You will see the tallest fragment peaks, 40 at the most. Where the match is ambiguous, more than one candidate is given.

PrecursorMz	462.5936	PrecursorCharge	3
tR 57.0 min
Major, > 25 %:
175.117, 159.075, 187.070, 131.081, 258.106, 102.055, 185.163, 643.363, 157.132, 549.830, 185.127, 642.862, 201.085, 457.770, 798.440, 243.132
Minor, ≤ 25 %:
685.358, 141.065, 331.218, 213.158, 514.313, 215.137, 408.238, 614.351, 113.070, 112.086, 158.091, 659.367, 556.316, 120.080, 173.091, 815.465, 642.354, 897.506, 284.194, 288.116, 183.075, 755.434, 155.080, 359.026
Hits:
1. TGEALVIELERR (prob. 99%)
Molecular formula: C59H104N18O20
Calculated mass: 1384.7674 Da
Backbone bonds with an ion: 8 of 11
Protein: Small ribosomal subunit protein uS4 (rpsD, Q9KXP5)
Protein positions: 82-93
Taxon: Streptomyces coelicolor
Neutral mass: 1384.759 Da
Order taken from the database: I7-E10
Peak assignments: 175.117 -> y1, 331.218 -> y2, 815.465 -> y6, 408.238 -> y6 2+, 457.770 -> y7 2+, 514.313 -> y8 2+, 549.830 -> y9 2+, 614.351 -> y10 2+, 642.862 -> y11 2+, 159.075 -> b2, 288.116 -> b3, 158.091 -> y1-NH3, 556.316 -> y4-NH3, 685.358 -> y5-NH3, 798.440 -> y6-NH3, 897.506 -> y7-NH3, 141.065 -> b2-H2O, 131.081 -> a2, 157.132 -> internal-AL-CO, 173.091 -> internal-EA-CO, 183.075 -> internal-EA-H2O, 185.127 -> internal-AL, 185.163 -> internal-LV-CO, 187.070 -> internal-GE, 201.085 -> internal-EA, 213.158 -> internal-LV, 215.137 -> internal-IE-CO, 243.132 -> internal-IE, 258.106 -> internal-GEA, 284.194 -> internal-ALV, 102.055 -> E immonium, 112.086 -> R-NH3 immonium, 643.363 -> y11 2+ iso1

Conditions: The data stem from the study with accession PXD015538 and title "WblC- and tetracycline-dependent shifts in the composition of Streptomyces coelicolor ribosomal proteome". The biological material was derived from Streptomyces coelicolor A3(2). The study tests whether the antibiotic-responsive transcription factor WblC (WhiB7) changes the protein composition of ribosomes during tetracycline stress in Streptomyces coelicolor. 70S ribosome fractions from untreated wild type, tetracycline-treated wild type and tetracycline-treated ΔwblC cells were compared by label-free quantitative proteomics. Experimental condition: strain: A3(2); material: 70S ribosome fraction; genotype: wblC deletion mutant; treatment: tetracycline; dose: 0.25 µg/ml; time: 2 h. The proteins underwent trypsin digestion. Fragmentation: HCD; instrument: Q Exactive.